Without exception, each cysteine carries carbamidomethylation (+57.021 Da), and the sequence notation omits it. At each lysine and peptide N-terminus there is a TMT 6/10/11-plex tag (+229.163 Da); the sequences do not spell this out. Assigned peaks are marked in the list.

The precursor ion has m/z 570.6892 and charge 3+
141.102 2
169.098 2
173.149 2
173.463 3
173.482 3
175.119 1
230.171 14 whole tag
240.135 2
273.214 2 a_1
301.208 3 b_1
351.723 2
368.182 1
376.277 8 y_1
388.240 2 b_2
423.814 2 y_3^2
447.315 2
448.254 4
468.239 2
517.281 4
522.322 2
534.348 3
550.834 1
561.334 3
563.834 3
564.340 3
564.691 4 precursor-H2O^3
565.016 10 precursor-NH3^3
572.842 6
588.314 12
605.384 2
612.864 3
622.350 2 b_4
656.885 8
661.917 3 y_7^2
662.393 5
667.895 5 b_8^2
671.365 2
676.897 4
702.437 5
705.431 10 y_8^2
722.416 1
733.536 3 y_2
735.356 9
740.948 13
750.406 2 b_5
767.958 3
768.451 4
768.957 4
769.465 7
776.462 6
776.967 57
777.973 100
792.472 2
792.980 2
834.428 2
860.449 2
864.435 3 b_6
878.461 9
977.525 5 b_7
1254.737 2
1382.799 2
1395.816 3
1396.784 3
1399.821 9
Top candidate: ASFSQNLKK [near certain, 99%]
Molecular formula: C69[13C]12H135N16[15N]3O20
Monoisotopic mass: 1709.0444 Da
Precursor mass error: +0.8 ppm
Backbone bonds with an ion: 7 of 8
From protein: Ion transport domain-containing protein (CHLRE_10g434600v5, A0A2K3DA34)
Position in protein: 1203-1211
Taxon: Chlamydomonas reinhardtii
Observed mass: 1709.046 Da
Residues whose order the peaks leave open: F3-S4
Likely also present: DTAAM(ox)VTDTIATTR/3 at m/z 571.30, with 175.119: y_1, 448.254: y_4, 517.281: b_3, 561.334: y_5, 735.356: b_5, 834.428: b_6, 878.461: y_8

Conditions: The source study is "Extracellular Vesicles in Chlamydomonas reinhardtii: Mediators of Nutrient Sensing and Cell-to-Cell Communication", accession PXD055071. Organism: Chlamydomonas reinhardtii. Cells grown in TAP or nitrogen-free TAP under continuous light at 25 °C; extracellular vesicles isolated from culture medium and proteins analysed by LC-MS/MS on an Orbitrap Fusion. Sample conditions: material: extracellular vesicles from culture medium. The enzyme used for digestion was trypsin. Fragmentation: HCD; instrument: Orbitrap Fusion.